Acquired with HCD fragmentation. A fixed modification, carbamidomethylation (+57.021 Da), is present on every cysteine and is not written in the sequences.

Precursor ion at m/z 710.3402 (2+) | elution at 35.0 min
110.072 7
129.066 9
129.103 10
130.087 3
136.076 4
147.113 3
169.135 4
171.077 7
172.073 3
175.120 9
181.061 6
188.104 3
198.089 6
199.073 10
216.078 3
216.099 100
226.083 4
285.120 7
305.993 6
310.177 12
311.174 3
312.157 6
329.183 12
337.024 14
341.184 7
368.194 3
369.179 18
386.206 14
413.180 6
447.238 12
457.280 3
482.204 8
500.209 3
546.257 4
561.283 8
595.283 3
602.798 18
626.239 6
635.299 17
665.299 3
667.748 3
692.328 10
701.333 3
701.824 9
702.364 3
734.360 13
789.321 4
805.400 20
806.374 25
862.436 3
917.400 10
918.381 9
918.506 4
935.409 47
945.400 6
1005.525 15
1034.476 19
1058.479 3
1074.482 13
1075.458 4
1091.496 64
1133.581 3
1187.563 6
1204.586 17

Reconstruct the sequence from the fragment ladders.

With m/z 710.3402 and charge 2+, the precursor has a neutral mass of 1418.666 Da.

Start at 19.018 (water plus a proton) and follow the y series from the C-terminus:
y1 147.113: +128.095 = K
y2 310.177: +163.064 = Y
y3 447.238: +137.061 = H
y4 561.283: +114.045 = N
y5 692.328: +131.045 = M
y6 806.374: +114.046 = N
y7 935.409: +129.035 = E
y8 1034.476: +99.067 = V
y9 1091.496: +57.020 = G
y10 1204.586: +113.090 = L/I
Remaining mass between the last y ion and MH+: 215.09 = a gap consistent with N + T, or Q + S

b ladder, starting at 1.007 for a proton, read from the N-terminus:
b2 216.099: +215.092 = a gap consistent with N + T, or Q + S
b3 329.183: +113.084 = L/I
b4 386.206: +57.023 = G

From these steps alone: <gap 215.092>LGVENMNHYK. Read L as L or I.

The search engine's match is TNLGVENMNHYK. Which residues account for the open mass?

TN weighs 215.091, for the gap of 215.092.
Its calculated mass is 1418.661 Da, and the precursor gives 1418.666.

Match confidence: confident
Fragment ions:
- b2, 216.10
- y9, 1091.50
- y7, 935.41
- y6, 806.37
- y8, 1034.48
- b4-NH3, 369.18
- y10++, 602.80
- y10, 1204.59
- b4, 386.21
- y9-NH3, 1074.48
- y2, 310.18
- b3, 329.18
- y3, 447.24
- y5, 692.33
- b2-NH3, 199.07
- y1-H2O, 129.10
- y7-H2O, 917.40
- y7-NH3, 918.38
- p-NH3++, 701.82
- y4, 561.28
- imm. H, 110.07
- b2-H2O, 198.09
- b3-NH3, 312.16
- y10-NH3, 1187.56
- imm. Y, 136.08
- y9++, 546.26
- y1, 147.11
- y1-NH3, 130.09
- a2, 188.10
- b3-H2O, 311.17
- b4-H2O, 368.19
- p-H2O++, 701.33